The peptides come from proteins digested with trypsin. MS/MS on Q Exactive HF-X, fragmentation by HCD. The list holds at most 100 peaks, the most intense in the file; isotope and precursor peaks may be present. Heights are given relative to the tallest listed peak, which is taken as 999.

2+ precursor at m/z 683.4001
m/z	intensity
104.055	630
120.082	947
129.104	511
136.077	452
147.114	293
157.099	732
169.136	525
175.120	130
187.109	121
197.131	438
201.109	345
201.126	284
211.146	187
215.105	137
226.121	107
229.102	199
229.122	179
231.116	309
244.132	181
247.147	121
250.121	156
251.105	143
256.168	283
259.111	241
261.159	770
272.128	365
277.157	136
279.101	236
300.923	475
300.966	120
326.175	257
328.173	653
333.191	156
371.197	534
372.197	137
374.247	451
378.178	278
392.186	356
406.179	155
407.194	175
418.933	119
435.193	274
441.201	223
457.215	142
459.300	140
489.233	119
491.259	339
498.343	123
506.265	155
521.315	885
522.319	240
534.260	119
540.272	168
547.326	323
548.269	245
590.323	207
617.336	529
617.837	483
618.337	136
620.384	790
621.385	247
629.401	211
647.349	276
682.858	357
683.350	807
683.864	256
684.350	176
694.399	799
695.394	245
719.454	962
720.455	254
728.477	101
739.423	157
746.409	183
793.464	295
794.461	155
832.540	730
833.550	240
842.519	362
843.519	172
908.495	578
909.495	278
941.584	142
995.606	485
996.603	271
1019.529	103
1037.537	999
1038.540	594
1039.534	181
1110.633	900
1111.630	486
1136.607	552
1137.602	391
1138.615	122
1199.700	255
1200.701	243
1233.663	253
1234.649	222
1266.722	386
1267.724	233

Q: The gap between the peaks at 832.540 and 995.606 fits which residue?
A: Between the peaks lies a gap of 163.066, matching tyrosine (Y), for which the residue mass is 163.063.

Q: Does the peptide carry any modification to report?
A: No, there is none to report.

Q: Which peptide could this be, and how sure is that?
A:
* VGVDYLVVFLNK, confident

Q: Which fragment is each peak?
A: 719.454 (y(6)), 120.082 (immonium F), 1110.633 (y(9)), 521.315 (y(4)), 620.384 (y(5)), 261.159 (y(2)), 157.099 (b(2)), 832.540 (y(7)), 371.197 (b(4)), 129.104 (a(2)), 1111.630 (y(9) 13C), 995.606 (y(8)), 136.077 (immonium Y), 374.247 (y(3)), 1266.722 (y(11)), 272.128 (internal-GVD), 392.186 (internal-DYL), 491.259 (internal-VDYL), 147.114 (y(1)), 256.168 (b(3)), 647.349 (b(6)), 435.193 (internal-GVDY), 996.603 (y(8) 13C), 720.455 (y(6) 13C), 621.385 (y(5) 13C), 522.319 (y(4) 13C), 833.550 (y(7) 13C), 1267.724 (y(11) 13C), 244.132 (y(2)-NH3), 506.265 (a(5)), 459.300 (internal-LVVF), 372.197 (b(4) 13C), 534.260 (b(5))

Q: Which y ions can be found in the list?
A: y1, y2, y3, y4, y5, y6, y7, y8, y9 and y11.

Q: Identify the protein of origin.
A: Elongation factor Tu (tuf, A0AB35FZS1, Leuconostoc gelidum), residues 126 to 137 (shared; other genes: 1).